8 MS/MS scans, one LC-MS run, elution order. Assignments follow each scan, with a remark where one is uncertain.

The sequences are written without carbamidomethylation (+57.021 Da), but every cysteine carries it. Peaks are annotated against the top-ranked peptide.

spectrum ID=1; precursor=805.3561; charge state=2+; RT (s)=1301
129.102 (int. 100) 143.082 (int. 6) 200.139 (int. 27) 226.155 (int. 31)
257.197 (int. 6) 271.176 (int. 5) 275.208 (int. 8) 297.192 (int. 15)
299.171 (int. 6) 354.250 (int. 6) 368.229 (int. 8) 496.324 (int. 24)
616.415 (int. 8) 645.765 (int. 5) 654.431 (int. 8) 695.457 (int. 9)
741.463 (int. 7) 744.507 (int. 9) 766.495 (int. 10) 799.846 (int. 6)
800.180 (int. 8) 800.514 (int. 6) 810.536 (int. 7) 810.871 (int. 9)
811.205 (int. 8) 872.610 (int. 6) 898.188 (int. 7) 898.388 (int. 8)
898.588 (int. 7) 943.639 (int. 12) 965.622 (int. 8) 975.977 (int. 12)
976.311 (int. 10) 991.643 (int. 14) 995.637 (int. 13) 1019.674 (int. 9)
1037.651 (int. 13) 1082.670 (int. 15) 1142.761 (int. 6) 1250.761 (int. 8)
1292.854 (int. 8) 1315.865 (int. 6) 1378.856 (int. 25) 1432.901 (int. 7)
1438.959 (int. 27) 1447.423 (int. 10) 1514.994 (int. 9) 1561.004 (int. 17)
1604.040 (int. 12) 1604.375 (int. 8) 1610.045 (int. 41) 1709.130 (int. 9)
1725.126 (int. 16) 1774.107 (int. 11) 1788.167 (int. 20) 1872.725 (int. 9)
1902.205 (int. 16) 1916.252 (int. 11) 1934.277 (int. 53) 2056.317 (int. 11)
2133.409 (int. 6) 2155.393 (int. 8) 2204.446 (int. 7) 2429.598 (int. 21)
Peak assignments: no ion series assigned
Sequence: no reliable match
Measured neutral mass: 1608.698 Da

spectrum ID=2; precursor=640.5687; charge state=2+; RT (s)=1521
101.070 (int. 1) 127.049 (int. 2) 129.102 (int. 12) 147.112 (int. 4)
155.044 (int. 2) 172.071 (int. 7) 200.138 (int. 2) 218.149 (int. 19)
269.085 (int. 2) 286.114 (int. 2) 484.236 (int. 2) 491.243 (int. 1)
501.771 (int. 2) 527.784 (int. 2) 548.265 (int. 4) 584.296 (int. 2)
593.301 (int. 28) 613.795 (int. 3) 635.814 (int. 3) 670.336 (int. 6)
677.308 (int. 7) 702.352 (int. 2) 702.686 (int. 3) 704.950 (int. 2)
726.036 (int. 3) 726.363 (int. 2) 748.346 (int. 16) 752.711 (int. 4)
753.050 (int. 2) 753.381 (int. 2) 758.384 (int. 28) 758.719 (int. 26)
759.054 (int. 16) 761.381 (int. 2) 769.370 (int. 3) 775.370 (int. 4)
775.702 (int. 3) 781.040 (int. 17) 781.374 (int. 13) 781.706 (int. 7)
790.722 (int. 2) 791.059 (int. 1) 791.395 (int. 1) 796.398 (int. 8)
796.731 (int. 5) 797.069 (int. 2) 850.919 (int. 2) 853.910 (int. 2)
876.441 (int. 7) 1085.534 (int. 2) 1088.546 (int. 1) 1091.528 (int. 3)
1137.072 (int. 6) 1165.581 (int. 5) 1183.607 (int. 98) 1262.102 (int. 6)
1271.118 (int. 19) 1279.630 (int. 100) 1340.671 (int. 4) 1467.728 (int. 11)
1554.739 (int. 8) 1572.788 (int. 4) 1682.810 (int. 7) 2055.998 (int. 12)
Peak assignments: no ion series assigned
Sequence: no confident match
Measured neutral mass: 1279.123 Da

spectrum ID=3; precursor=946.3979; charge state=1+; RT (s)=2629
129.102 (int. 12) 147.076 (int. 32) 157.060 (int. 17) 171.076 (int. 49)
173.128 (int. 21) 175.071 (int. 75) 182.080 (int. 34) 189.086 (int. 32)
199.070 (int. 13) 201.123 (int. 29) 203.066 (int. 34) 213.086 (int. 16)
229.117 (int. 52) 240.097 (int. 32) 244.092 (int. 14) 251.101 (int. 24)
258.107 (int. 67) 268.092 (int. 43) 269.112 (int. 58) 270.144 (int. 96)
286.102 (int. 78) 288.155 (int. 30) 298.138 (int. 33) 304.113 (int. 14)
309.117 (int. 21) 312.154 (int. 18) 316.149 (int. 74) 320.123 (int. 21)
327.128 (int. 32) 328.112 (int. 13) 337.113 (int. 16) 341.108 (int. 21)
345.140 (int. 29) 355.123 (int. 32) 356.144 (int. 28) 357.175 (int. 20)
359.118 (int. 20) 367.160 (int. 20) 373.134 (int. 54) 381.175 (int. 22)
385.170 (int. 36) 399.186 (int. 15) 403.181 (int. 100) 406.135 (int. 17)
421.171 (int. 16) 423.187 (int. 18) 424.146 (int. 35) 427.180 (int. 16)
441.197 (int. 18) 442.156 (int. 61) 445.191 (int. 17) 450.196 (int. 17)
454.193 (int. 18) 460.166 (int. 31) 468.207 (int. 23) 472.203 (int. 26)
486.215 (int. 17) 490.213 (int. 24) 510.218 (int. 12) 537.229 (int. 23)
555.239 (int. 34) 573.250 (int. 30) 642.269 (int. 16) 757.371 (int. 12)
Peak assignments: 182.080 (y1 +Y) | 269.112 (y2 +S) | 356.144 (y3 +S) | 175.071 (b2 +SS) | 288.155 (b3 +I) | 403.181 (b4 +D) | 490.213 (b5 +S) | 251.101 (y2-H2O) | 385.170 (b4-H2O) | 472.203 (b5-H2O) | 573.250 (b6-H2O) | 147.076 (a2) | 286.102 (int DST-H2O) | 298.138 (int SID-H2O) | 304.113 (int DST) | 316.149 (int SID)
Sequence: SSIDSTSSY (0.95)
Elemental formula: C38H59N9O19 | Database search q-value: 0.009 | Protein match: Phospholipase D1 (PLD1, Q13393) | Measured neutral mass: 945.391 Da

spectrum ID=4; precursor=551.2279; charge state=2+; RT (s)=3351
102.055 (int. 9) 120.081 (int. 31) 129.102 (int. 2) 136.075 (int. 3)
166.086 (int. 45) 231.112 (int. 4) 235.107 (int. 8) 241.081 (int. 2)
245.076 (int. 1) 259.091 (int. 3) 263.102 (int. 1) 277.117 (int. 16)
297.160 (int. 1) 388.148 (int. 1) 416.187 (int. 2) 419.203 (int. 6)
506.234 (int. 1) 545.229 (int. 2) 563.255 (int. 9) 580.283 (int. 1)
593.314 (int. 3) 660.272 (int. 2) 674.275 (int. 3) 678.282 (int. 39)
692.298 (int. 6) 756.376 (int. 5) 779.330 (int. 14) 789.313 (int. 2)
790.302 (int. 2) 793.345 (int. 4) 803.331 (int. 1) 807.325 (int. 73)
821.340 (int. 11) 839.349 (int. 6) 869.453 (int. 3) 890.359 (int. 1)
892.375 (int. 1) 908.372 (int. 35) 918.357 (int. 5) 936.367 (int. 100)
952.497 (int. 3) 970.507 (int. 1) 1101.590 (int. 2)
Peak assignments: 166.086 (y1 +F) | 839.349 (y7) | 263.102 (b2 +DF) | 419.203 (b3 +R) | 506.234 (b4 +S) | 563.255 (b5 +G) | 678.282 (b6 +D) | 807.325 (b7 +E) | 936.367 (b8 +E) | 277.117 (y2-H2O) | 821.340 (y7-H2O) | 660.272 (b6-H2O) | 789.313 (b7-H2O) | 790.302 (b7-NH3) | 918.357 (b8-H2O) | 235.107 (a2) | 779.330 (a7) | 908.372 (a8) | 241.081 (int EE-H2O) | 245.076 (int DE) | 259.091 (int EE) | 416.187 (int RSGD) | 102.055 (immonium E) | 120.081 (immonium F)
Sequence: DFRSGDEEF (0.95)
Elemental formula: C47H64N12O19 | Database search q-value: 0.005 | Protein match: A-kinase anchor protein 8 (AKAP8, O43823) | Measured neutral mass: 1100.441 Da

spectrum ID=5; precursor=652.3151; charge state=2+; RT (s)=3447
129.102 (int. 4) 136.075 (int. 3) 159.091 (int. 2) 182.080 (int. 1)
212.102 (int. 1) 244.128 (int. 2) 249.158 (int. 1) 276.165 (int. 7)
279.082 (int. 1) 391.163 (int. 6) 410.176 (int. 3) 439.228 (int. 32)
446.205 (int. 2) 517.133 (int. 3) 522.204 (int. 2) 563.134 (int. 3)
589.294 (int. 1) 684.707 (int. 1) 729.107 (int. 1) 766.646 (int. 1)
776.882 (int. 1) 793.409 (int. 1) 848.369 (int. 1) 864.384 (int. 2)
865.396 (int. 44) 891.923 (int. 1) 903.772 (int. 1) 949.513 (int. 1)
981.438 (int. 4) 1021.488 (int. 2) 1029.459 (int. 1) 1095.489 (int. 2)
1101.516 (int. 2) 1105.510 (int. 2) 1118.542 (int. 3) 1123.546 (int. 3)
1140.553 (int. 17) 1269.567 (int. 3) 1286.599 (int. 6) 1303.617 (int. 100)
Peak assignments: no ion series assigned
Sequence: no confident match
Measured neutral mass: 1302.616 Da

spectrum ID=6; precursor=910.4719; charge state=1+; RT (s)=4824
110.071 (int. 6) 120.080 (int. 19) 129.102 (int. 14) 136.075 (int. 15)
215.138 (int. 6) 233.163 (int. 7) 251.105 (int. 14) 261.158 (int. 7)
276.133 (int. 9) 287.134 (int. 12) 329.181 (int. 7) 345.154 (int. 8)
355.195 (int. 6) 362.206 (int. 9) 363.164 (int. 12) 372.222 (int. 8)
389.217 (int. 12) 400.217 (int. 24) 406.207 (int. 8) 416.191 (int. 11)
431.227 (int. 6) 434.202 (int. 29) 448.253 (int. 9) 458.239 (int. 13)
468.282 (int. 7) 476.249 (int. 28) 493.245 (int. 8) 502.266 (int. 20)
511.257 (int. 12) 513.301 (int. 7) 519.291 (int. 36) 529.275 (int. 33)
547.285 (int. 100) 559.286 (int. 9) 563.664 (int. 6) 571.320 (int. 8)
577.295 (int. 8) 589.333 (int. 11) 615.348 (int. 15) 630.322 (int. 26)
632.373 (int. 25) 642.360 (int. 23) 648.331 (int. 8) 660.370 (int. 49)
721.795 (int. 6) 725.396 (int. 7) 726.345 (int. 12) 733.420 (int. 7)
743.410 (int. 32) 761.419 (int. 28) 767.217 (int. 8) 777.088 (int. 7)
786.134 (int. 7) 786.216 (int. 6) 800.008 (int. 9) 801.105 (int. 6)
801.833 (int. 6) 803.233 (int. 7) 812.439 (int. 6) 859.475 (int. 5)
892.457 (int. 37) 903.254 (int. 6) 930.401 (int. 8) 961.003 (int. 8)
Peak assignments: 251.105 (y2 +TM) | 511.257 (y4 +FL) | 726.345 (y7 +SGA) | 329.181 (b4) | 400.217 (b5 +A) | 547.285 (b6 +F) | 660.370 (b7 +L) | 761.419 (b8 +T) | 493.245 (y4-H2O) | 529.275 (b6-H2O) | 642.360 (b7-H2O) | 743.410 (b8-H2O) | 372.222 (a5) | 519.291 (a6) | 632.373 (a7) | 733.420 (a8) | 892.457 (precursor-H2O) | 215.138 (int LT) | 233.163 (int FL-CO) | 261.158 (int FL) | 276.133 (int GAF) | 287.134 (int ASGA) | 362.206 (int FLT) | 363.164 (int SGAF) | 389.217 (int GAFL) | 120.080 (immonium F)
Sequence: IASGAFLTM (0.95)
Elemental formula: C41H67N9O12S | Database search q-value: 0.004 | Protein match: Toll-like receptor 8 (TLR8, Q9NR97) | Measured neutral mass: 909.465 Da

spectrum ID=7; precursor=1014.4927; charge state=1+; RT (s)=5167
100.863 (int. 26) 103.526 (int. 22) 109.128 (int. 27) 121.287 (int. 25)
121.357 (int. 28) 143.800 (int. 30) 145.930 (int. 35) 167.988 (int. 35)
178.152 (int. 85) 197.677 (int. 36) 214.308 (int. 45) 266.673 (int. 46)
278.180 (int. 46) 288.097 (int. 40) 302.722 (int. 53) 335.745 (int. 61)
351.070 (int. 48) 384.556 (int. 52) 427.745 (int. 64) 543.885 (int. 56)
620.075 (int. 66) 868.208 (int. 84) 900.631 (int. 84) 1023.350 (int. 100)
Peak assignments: no ion series assigned
Sequence: no reliable match
Measured neutral mass: 1013.485 Da

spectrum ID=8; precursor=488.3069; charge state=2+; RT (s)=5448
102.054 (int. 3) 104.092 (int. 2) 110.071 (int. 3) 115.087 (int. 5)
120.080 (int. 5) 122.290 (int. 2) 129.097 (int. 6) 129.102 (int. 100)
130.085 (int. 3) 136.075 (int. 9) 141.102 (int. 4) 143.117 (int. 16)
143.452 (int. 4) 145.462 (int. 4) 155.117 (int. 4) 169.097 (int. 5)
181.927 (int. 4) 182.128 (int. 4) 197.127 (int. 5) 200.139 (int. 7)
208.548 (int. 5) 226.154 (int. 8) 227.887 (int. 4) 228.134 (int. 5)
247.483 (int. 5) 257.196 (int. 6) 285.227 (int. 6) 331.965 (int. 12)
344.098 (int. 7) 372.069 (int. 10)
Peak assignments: no ion series assigned
Sequence: unassigned
Measured neutral mass: 974.599 Da

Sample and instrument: The study looks for mycobacterial peptides presented by HLA molecules on THP-1 macrophages infected with BCG, to find new tuberculosis vaccine antigens. HLA class I (W6/32) peptides were eluted from infected cells under several conditions (live or heat-killed BCG, with or without IFN-gamma plus anti-IL10, harvested at 1 or 7 days). Each sample was split into two HPLC fraction pools. Sample details: organism: Homo sapiens infected with Mycobacterium bovis BCG; strain: THP-1; material: macrophage-like cells (PMA-differentiated); treatment: infection with BCG-GFP; extract: HLA class I-bound peptides (W6/32 immunoprecipitation); fraction: pooled odd HPLC fractions. No enzymatic digestion preceded the measurement of these peptides. Measurements were performed with Orbitrap Fusion Lumos as the instrument.